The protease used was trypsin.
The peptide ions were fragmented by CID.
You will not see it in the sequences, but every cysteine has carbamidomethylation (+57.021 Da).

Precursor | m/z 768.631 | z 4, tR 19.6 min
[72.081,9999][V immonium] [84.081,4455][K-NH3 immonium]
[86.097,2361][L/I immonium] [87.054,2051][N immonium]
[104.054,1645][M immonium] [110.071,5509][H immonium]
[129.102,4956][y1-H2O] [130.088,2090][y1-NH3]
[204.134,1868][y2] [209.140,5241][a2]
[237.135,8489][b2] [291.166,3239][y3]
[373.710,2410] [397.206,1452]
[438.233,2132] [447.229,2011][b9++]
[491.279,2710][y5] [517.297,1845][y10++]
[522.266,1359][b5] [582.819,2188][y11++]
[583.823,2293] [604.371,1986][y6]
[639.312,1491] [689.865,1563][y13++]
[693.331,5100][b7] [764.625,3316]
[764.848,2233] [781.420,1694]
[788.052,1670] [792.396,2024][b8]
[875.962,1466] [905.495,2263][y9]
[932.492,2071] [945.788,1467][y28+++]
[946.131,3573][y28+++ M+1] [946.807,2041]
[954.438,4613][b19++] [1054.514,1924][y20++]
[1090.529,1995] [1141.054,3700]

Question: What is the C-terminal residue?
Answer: It is lysine (K).

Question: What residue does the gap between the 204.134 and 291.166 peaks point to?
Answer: The difference is 87.032, which corresponds to serine (S), residue mass 87.032.

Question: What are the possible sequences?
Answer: HVGDLGNVTADENGKADVDMKDSVISLSGK
Confidence: 99%